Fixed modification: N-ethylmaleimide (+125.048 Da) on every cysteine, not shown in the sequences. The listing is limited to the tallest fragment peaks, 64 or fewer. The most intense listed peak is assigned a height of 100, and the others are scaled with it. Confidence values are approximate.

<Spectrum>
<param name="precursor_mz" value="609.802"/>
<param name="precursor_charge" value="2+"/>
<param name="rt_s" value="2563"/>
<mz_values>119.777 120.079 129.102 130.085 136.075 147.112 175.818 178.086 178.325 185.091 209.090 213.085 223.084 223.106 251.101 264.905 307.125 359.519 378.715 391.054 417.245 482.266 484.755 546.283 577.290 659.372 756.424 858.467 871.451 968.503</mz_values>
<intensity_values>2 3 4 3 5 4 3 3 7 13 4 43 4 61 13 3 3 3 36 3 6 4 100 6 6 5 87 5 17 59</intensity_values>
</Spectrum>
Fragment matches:
ion	m/z
y1	147.112
y4	417.245
y5	546.283
y6	659.372
y7	756.424
y7^2	378.715
y8	871.451
y9	968.503
y9^2	484.755
b2	251.101
y1-18	129.102
y1-17	130.085
a2	223.106
PD-28 internal	185.091
PD internal	213.085
imm(Y)	136.075
Candidate: SYPDPIEAAQK (0.99)
Modified residues: none | Calculated mass: 1217.5928 Da | Share of listed intensity explained: 90% | Backbone bonds with an ion: 7 of 10 | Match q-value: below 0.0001 | Measured neutral mass: 1217.589 Da | Residues the ladder does not order: S1-Y2, A8-Q10

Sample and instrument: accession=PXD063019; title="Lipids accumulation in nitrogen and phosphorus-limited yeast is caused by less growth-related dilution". Organisms in this study: Yarrowia lipolytica and Rhodotorula toruloides. Conditions of this sample: strain: IFO0880; material: cells; method: label-free data-dependent acquisition, Orbitrap Fusion Lumos. Proteins were digested with trypsin. Fragmentation | HCD.